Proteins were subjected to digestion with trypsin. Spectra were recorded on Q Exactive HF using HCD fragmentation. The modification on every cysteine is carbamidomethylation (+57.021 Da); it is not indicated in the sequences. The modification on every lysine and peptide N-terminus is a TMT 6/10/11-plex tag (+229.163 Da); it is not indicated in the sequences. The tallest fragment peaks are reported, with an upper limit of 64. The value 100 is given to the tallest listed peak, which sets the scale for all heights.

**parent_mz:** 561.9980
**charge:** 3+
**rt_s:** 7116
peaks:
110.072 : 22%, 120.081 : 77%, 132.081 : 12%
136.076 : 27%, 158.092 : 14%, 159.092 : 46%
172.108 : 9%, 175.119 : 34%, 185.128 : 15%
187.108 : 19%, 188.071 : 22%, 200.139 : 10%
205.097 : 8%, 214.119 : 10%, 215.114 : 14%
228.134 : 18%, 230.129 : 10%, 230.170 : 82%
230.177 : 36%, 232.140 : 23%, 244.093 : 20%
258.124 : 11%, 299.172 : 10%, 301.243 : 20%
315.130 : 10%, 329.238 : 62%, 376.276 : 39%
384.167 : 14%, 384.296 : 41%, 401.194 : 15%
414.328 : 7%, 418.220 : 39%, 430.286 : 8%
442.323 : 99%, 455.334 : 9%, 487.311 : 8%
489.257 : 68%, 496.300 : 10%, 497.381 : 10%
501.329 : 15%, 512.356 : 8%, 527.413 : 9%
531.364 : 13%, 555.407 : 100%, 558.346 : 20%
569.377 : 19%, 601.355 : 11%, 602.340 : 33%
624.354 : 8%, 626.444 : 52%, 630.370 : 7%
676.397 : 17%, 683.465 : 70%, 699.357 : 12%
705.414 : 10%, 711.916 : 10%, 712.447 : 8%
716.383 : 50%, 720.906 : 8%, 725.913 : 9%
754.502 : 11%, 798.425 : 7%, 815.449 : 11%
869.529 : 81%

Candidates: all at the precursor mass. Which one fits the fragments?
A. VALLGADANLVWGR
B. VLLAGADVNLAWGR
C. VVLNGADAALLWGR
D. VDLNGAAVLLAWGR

B
Totals of matched b and y ions: 10 for A, 14 for B, 5 for C and 6 for D.

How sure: 0.99
Fragment matches: 555.407 -> b3, 442.323 -> b2, 230.170 -> cleaved tag, 869.529 -> b7, 683.465 -> b5, 489.257 -> y4, 329.238 -> b1, 626.444 -> b4, 716.383 -> y6, 159.092 -> imm W, 418.220 -> y3, 175.119 -> y1, 602.340 -> y5, 232.140 -> y2, 301.243 -> a1, 244.093 -> int. GAD, 228.134 -> int. NL, 185.128 -> int. LA, 401.194 -> y3-17, 158.092 -> y1-17, 215.114 -> y2-17, 699.357 -> y6-17, 754.502 -> b6, 258.124 -> int. AW, 815.449 -> y7, 299.172 -> int. NLA, 200.139 -> int. NL-28, 230.129 -> int. AW-28, 214.119 -> int. VN, 315.130 -> int. AGAD, 527.413 -> a3, 798.425 -> y7-17, 414.328 -> a2